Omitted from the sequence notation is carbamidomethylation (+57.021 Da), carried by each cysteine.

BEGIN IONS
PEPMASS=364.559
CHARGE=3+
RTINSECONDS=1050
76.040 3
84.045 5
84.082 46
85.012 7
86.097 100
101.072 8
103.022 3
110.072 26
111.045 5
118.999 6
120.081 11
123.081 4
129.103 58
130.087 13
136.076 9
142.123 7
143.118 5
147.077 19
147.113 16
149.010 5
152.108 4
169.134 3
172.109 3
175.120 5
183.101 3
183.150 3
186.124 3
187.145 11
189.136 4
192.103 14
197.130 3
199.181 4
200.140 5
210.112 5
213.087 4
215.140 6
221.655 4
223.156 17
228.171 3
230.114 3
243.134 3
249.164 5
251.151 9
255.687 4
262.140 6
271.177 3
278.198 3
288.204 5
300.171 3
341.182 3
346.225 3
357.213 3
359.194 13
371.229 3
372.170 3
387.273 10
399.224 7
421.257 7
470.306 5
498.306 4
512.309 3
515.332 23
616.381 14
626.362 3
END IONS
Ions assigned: 147.113 y1 | 262.140 y2 | 359.194 y3 | 251.151 b2 | 421.257 b4 | 129.103 y1-H2O | 130.087 y1-NH3 | 341.182 y3-H2O | 346.225 b3-H2O | 223.156 a2 | 84.082 imm(K-NH3) | 86.097 imm(L/I) | 110.072 imm(H)
Leading candidate: HIIGLAKPDK
Estimated probability: 99%
Modified residues: none
Calculated mass: 1090.6499 Da
Explained intensity: 52%
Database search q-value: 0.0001
Order not fixed by the main ion series: H1-I2, I3-G4, L5-K7

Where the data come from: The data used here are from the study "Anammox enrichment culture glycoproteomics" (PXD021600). Species listed for the study: Candidatus Kuenenia stuttgartensis and Candidatus Brocadia sapporoensis. Experimental condition: material: enrichment culture biomass. Digestion was done with trypsin. MS2 spectra: HCD, acquired on Q Exactive.